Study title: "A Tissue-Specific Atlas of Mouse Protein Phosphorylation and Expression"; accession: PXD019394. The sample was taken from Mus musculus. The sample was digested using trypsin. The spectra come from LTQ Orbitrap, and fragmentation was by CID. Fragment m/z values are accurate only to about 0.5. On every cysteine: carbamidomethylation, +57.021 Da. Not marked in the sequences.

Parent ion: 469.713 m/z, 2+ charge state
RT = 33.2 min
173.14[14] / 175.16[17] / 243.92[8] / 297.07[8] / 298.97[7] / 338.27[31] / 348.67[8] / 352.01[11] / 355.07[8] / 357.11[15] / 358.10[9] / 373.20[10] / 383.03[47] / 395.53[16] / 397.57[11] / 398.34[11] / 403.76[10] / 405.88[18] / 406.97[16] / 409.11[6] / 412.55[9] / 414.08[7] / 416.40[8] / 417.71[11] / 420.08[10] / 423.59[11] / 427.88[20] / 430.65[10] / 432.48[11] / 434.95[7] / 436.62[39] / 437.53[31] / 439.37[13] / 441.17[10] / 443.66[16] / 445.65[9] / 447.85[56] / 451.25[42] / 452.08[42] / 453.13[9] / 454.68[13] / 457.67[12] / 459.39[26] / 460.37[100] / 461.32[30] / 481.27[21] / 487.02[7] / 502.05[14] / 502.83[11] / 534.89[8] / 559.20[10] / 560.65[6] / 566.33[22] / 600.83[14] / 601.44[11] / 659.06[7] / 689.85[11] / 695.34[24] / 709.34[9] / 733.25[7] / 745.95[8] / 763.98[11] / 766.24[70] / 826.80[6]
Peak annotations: 175.16 -> y1 +R; 338.27 -> y2 +Y; 566.33 -> y4 +EV; 695.34 -> y5 +E; 766.24 -> y6 +A; 173.14 -> b1 +[+43.0058]-E; 243.92 -> b2 +A; 373.20 -> b3 +E; 502.05 -> b4 +E; 601.44 -> b5 +V; 355.07 -> b3-H2O; 460.37 -> p-H2O++
Peptide call: [+43.0058]-EAEEVYR
Posterior probability: 0.90
Chemical formula: C39H59N11O16
Cleavages seen: 6 of 6
Source protein: Putative RNA-binding protein Luc7-like 2 (Luc7l2, Q7TNC4)
Species: Mus musculus
Precursor neutral mass: 937.411 Da
Residues the ladder does not order: none